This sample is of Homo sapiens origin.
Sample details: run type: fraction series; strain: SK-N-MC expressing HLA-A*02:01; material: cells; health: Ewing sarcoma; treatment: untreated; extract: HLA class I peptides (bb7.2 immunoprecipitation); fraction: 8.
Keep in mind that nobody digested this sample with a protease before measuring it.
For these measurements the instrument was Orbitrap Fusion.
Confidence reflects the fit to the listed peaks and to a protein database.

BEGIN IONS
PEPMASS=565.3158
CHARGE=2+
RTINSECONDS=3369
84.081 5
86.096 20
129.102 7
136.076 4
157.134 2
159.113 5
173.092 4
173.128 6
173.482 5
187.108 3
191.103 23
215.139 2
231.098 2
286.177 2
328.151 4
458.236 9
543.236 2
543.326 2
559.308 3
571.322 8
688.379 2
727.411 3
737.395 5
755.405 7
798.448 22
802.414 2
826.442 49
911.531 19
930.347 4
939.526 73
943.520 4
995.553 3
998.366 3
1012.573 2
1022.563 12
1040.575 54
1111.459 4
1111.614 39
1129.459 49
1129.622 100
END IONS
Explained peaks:
191.103  y2 +TA
559.308  y6
943.520  y9 +DRL
187.108  b2 +SV
458.236  b4 +DR
571.322  b5 +L
755.405  b7 +PS
826.442  b8 +A
939.526  b9 +L
1040.575  b10 +T
173.092  y2-H2O
286.177  y3-H2O
737.395  b7-H2O
1022.563  b10-H2O
159.113  a2
543.326  a5
727.411  a7
798.448  a8
911.531  a9
1012.573  a10
1129.622  precursor
215.139  int LT
86.096  immonium L/I
First choice: SVDRLPSALTA
Certainty: high, 99%
Formula: C48H84N14O17; Monoisotopic mass: 1128.6139 Da; Explained intensity: 75%; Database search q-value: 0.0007; Species: Homo sapiens; Order not fixed by the main ion series: S1-V2, D3-R4, P6-S7